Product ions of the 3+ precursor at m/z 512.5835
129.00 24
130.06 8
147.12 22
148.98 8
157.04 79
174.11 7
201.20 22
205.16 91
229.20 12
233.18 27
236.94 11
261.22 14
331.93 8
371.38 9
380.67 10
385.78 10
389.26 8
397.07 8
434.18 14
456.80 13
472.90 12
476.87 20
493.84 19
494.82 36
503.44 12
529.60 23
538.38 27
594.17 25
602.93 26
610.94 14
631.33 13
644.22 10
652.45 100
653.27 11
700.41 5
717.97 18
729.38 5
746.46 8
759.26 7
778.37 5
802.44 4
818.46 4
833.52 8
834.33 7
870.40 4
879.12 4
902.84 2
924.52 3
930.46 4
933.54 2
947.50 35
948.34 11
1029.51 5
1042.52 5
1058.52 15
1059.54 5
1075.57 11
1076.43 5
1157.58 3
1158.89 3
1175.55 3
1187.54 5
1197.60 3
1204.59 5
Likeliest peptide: TMVEQNSDELKNK
Conf.: 0.99
Close rivals: none in contention
Modified residues: none
Chemical formula: C62H106N18O25S
Theoretical neutral mass: 1534.7297 Da
Cleavages seen: 11 of 12
Protein: Apolipoprotein Ea (apoea, Q503V2)
Protein positions: 128-140
Protein's organism: Danio rerio
Residues the ladder does not order: E9-L10
Annotated peaks:
y(1)	147.12
y(2)	261.22
y(3)	389.26
y(5)	631.33
y(6)	746.46
y(7)	833.52
y(8)	947.50
y(9)	1075.57
y(9)²⁺	538.38
y(10)	1204.59
y(10)²⁺	602.93
y(11)²⁺	652.45
y(12)²⁺	717.97
b(2)	233.18
y(6)-NH3	729.38
y(8)-NH3	930.46
y(9)-NH3	1058.52
y(10)-NH3	1187.54
a(2)	205.16
y(8) M+1	948.34
y(9)-NH3 M+1	1059.54
y(9) M+1	1076.43

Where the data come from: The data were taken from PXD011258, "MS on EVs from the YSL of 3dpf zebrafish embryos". Material from Danio rerio was analysed. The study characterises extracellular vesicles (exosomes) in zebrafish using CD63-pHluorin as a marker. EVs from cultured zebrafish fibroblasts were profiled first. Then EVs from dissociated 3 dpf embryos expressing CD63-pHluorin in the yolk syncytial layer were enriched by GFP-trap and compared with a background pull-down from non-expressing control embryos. Sample details: material: extracellular vesicles. For digestion, trypsin was used. Instrument = LTQ Orbitrap; fragmentation = HCD. Fragment masses are of low resolution, good to about 0.5 m/z.